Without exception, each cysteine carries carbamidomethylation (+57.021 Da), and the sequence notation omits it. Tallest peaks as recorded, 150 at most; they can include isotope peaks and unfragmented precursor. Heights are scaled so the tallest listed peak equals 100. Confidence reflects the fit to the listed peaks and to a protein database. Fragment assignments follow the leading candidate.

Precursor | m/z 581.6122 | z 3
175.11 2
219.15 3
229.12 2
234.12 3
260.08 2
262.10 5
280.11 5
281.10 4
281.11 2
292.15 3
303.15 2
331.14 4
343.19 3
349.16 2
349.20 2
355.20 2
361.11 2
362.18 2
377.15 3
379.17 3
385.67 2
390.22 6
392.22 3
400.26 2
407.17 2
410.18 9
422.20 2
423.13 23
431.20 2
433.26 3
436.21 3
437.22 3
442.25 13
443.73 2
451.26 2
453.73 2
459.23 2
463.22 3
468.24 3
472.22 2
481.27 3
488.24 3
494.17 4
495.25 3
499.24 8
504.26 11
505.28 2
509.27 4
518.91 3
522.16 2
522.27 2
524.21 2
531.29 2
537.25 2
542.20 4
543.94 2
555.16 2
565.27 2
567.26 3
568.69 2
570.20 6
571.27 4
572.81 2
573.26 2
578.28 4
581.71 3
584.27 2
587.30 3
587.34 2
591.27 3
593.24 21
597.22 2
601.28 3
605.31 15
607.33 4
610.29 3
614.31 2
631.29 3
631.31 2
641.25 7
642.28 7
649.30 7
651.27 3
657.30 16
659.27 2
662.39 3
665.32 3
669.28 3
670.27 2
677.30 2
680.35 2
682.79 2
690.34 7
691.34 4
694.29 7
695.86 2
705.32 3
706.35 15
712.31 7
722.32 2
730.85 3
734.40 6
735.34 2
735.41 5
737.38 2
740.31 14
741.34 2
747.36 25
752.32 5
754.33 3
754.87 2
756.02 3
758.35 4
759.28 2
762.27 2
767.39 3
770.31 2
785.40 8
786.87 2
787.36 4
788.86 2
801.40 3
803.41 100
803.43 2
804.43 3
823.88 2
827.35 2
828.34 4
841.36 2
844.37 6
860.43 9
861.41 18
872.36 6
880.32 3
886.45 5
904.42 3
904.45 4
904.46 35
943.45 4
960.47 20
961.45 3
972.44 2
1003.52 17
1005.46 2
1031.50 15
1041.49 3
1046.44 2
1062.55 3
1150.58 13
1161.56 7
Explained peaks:
mz,ion
442.25,y4
605.31,y5 +Y
706.35,y6 +T
803.41,y7 +P
904.45,y8 +T
1003.52,y9 +V
1150.58,y10 +F
786.87,y13²⁺ +CFD
331.14,b3 +VAC
593.24,b5 +FD
740.31,b6 +F
587.30,y5-H2O
785.40,y7-H2O
886.45,y8-H2O
443.73,y8-H2O²⁺
303.15,a3
712.31,a6
423.13,int(CFD)
463.22,int(DFVT)
494.17,int(ACFD)
570.20,int(CFDF)
657.30,int(PTYHGT)
Hits: {"VACFDFVTPTYHGTK": "99%"}
Molecular formula: C80H115N19O23S
Monoisotopic mass: 1741.8134 Da
Matched intensity: 37%
Cleavages seen: 9 of 14
Neutral mass: 1741.815 Da
Order not shown by the fragments: V1-A2, F4-D5, H12-K15

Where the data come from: The sample comes from Adineta vaga. Proteolytic enzyme: trypsin. The instrument was timsTOF Pro.